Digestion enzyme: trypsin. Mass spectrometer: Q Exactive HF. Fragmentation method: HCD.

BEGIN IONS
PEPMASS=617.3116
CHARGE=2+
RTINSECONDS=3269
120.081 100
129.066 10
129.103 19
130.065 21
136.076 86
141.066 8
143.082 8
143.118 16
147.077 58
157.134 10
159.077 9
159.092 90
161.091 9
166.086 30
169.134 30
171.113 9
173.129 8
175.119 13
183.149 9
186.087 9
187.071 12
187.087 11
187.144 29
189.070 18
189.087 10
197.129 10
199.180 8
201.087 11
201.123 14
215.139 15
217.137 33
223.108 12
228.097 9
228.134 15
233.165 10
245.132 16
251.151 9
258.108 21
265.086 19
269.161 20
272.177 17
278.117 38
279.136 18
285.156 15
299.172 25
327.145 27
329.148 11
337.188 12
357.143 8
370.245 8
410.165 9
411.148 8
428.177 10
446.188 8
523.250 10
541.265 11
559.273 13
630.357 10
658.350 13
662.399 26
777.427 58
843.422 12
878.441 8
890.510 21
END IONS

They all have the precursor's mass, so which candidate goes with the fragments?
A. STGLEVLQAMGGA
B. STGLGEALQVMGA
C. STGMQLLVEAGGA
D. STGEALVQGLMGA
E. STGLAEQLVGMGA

Answer: D

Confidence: almost certain, 99%
Peak identities:
147.077 y2+
278.117 y3+
559.273 b6+
843.422 b9+
541.265 b6-H2O+
189.087 b2+
428.177 b5-H2O+
129.066 y2-H2O+
161.091 a2+
228.097 b3-H2O+
357.143 b4-H2O+
446.188 b5+